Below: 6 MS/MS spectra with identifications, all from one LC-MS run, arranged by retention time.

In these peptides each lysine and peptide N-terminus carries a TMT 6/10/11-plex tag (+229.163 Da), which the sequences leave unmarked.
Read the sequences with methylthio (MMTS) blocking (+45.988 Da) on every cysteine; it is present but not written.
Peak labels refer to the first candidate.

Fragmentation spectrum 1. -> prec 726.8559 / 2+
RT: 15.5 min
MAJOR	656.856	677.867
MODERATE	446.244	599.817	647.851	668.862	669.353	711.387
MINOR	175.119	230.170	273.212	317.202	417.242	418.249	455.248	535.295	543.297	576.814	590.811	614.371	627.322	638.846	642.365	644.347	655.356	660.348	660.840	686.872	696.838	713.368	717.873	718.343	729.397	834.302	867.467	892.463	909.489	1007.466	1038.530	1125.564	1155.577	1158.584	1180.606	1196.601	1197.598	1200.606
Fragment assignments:
| m/z | ion |
|---|---|
| 175.119 | y1 +R |
| 644.347 | y5 |
| 1007.466 | y8 +PVS[Phospho] |
| 317.202 | b1 +S |
| 446.244 | b2 +E |
| 543.297 | b3 +P |
| 642.365 | b4 +V |
| 627.322 | y5-NH3 |
| 713.368 | y6-H3PO4 |
| 909.489 | y8-H3PO4 |
| 455.248 | y8-H3PO4++ |
| 1038.530 | y9-H3PO4 |
| 711.387 | b5-H3PO4 |
| 1180.606 | b9-H3PO4 |
| 590.811 | b9-H3PO4++ |
| 418.249 | a2 |
| 614.371 | a4 |
| 677.867 | p-H3PO4++ |
| 718.343 | p-NH3++ |
| 230.170 | cleaved tag |
Match: SEPVS[Phospho]PSRER
Confidence in the match: 0.98

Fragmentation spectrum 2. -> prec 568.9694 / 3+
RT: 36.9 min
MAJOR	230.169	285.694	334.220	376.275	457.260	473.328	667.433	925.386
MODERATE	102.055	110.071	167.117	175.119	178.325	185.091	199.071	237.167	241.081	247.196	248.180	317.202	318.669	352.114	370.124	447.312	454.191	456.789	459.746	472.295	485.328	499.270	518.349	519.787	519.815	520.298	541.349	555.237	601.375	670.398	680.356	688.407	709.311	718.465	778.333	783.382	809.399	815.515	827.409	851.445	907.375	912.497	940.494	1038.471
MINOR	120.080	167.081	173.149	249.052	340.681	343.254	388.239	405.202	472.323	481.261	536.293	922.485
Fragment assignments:
| m/z | ion |
|---|---|
| 376.275 | y1 +K |
| 473.328 | y2 +P |
| 237.167 | y2++ |
| 285.694 | y3++ +P |
| 667.433 | y4 +P |
| 334.220 | y4++ |
| 388.239 | b2 +GT |
| 555.237 | b3 +S[Phospho] |
| 709.311 | b5 +PG |
| 925.386 | b7 +SE |
| 1038.471 | b8 +L |
| 457.260 | b3-H3PO4 |
| 778.333 | b6-H2O |
| 827.409 | b7-H3PO4 |
| 907.375 | b7-H2O |
| 940.494 | b8-H3PO4 |
| 102.055 | immonium E |
| 230.169 | cleaved tag |
Match: GTS[Phospho]PGSELPPPK
Confidence in the match: 0.98

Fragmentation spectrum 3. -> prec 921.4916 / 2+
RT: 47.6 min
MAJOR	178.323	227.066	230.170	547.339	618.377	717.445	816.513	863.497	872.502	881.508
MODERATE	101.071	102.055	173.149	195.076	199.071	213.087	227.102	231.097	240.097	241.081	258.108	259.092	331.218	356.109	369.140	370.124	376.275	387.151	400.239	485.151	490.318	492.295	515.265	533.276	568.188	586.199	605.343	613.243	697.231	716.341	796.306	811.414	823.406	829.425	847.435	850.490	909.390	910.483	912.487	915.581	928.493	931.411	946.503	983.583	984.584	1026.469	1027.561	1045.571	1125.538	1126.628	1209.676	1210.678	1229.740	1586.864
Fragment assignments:
| m/z | ion |
|---|---|
| 376.275 | y1 +K |
| 490.318 | y2 +N |
| 547.339 | y3 +G |
| 618.377 | y4 +A |
| 717.445 | y5 +V |
| 816.513 | y6 +V |
| 915.581 | y7 +V |
| 1229.740 | y10 +NSI |
| 331.218 | b1 +T |
| 613.243 | b3 +S[Phospho]D |
| 1026.469 | b7 |
| 1125.538 | b8 +V |
| 400.239 | b2-H3PO4 |
| 515.265 | b3-H3PO4 |
| 716.341 | b5-H3PO4 |
| 796.306 | b5-H2O |
| 829.425 | b6-H3PO4 |
| 909.390 | b6-H2O |
| 928.493 | b7-H3PO4 |
| 1027.561 | b8-H3PO4 |
| 1126.628 | b9-H3PO4 |
| 872.502 | p-H3PO4++ |
| 912.487 | p-H2O++ |
| 230.170 | cleaved tag |
Match: TS[Phospho]DNSIVVVAGNK
Confidence in the match: 0.98

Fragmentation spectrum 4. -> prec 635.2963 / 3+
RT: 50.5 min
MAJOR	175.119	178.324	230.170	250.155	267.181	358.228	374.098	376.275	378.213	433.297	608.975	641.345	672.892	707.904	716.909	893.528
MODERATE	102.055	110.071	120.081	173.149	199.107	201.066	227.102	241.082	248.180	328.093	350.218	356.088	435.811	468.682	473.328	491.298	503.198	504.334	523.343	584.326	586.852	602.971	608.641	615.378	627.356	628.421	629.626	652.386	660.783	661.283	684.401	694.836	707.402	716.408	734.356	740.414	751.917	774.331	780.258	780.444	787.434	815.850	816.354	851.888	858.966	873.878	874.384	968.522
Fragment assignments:
| m/z | ion |
|---|---|
| 175.119 | y1 +R |
| 780.258 | y5 |
| 468.682 | y6++ +R |
| 660.783 | y10++ |
| 358.228 | b2 +GA |
| 584.326 | b4 +PE |
| 641.345 | b5 +G |
| 740.414 | b6 +V |
| 968.522 | b8 +ID |
| 815.850 | b12++ |
| 629.626 | p-NH3+++ |
| 102.055 | immonium E |
| 230.170 | cleaved tag |
| 661.283 | y10++ iso1 |
Match: GAPEGVIDRCNY[Phospho]VR
Confidence in the match: 0.90

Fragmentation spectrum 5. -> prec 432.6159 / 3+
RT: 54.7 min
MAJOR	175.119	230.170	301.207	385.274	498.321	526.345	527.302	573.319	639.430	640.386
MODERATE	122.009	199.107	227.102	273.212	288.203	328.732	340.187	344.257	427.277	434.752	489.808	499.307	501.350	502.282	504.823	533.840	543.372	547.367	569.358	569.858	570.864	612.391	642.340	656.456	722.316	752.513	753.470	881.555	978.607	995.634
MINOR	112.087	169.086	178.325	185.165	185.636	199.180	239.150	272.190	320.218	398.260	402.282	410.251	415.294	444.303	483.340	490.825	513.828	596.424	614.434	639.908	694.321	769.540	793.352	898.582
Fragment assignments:
| m/z | ion |
|---|---|
| 175.119 | y1 +R |
| 288.203 | y2 +L |
| 444.303 | y3 +R |
| 543.372 | y4 +V |
| 272.190 | y4++ |
| 656.456 | y5 +L |
| 328.732 | y5++ |
| 769.540 | y6 +I |
| 385.274 | y6++ |
| 898.582 | y7 +E |
| 995.634 | y8 +P |
| 498.321 | y8++ |
| 301.207 | b1 +A |
| 398.260 | b2 +P |
| 527.302 | b3 +E |
| 640.386 | b4 +I |
| 753.470 | b5 +L |
| 504.823 | b7++ +VR |
| 427.277 | y3-NH3 |
| 526.345 | y4-NH3 |
| 639.430 | y5-NH3 |
| 320.218 | y5-NH3++ |
| 752.513 | y6-NH3 |
| 881.555 | y7-NH3 |
| 978.607 | y8-NH3 |
| 489.808 | y8-NH3++ |
| 273.212 | a1 |
| 499.307 | a3 |
| 612.391 | a4 |
| 199.107 | int. PE-CO |
| 227.102 | int. PE |
| 340.187 | int. PEI |
| 112.087 | immonium R-NH3 |
| 230.170 | cleaved tag |
Match: APEILVRLR
Confidence in the match: 0.99

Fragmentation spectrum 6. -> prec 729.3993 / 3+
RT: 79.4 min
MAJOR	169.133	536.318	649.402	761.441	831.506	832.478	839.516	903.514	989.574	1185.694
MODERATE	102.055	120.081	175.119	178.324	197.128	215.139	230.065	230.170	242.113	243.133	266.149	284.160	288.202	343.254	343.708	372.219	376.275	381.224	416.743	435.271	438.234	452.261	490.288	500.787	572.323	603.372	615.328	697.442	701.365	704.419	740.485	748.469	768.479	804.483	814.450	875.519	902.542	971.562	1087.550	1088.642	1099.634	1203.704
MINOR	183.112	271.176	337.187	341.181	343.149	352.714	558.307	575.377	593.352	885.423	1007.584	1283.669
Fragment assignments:
| m/z | ion |
|---|---|
| 175.119 | y1 +R |
| 288.202 | y2 +L |
| 435.271 | y3 +F |
| 536.318 | y4 +T |
| 649.402 | y5 +L |
| 748.469 | y6 +V |
| 1087.550 | y9 +SAT[Phospho] |
| 1283.669 | y11 +PV |
| 343.254 | b1 +L |
| 490.288 | b2 +M[Oxidation] |
| 603.372 | b3 +I |
| 704.419 | b4 +T |
| 761.441 | b5 +G |
| 832.478 | b6 +A |
| 903.514 | b7 +A |
| 1099.634 | b9 +PV |
| 271.176 | y2-NH3 |
| 831.506 | y7-H3PO4 |
| 902.542 | y8-H3PO4 |
| 989.574 | y9-H3PO4 |
| 1088.642 | y10-H3PO4 |
| 1185.694 | y11-H3PO4 |
| 593.352 | y11-H3PO4++ |
| 697.442 | b5-CH4SO |
| 768.479 | b6-CH4SO |
| 839.516 | b7-CH4SO |
| 575.377 | a3 |
| 804.483 | a6 |
| 875.519 | a7 |
| 169.133 | int. PV-CO |
| 197.128 | int. PV |
| 215.139 | int. IT |
| 266.149 | int. PVS-H2O |
| 284.160 | int. PVS |
| 120.081 | immonium F |
| 230.170 | cleaved tag |
Match: LM[Oxidation]ITGAAPVSAT[Phospho]VLTFLR
Confidence in the match: 0.99

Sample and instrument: Material from Mus musculus was analysed. Digestion was done with trypsin. The experiment used Orbitrap Fusion Lumos as its mass spectrometer.